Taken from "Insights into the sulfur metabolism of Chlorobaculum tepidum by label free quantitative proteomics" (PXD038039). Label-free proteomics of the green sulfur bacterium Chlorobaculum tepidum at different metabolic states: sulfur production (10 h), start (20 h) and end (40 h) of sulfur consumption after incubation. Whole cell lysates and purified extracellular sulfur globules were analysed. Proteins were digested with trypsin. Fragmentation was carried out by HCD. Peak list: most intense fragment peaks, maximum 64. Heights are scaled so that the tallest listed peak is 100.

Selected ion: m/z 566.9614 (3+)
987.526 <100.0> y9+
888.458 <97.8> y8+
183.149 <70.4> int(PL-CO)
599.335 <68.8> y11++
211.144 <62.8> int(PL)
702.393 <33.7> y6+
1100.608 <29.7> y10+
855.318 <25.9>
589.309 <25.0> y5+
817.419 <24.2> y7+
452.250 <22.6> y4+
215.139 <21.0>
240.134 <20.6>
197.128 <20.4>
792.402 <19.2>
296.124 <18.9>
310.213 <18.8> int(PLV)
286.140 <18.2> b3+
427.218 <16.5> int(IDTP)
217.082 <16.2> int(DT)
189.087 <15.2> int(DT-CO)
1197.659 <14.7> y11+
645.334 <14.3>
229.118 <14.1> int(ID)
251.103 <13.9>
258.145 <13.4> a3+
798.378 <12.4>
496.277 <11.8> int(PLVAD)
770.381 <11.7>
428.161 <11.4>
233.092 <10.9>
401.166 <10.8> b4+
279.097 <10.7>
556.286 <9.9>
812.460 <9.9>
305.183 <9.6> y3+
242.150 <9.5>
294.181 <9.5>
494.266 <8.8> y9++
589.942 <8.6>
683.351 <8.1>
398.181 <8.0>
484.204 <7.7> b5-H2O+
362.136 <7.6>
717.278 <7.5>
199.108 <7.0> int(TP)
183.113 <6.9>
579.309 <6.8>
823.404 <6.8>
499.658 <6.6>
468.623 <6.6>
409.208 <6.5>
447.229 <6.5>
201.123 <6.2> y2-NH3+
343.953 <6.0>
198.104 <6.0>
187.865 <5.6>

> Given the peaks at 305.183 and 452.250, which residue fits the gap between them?
The gap amounts to 147.067; the matching residue is phenylalanine (F) at residue mass 147.068.

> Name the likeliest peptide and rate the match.
DGIDTPLVADIHFSAK
Estimated confidence: very high, 99%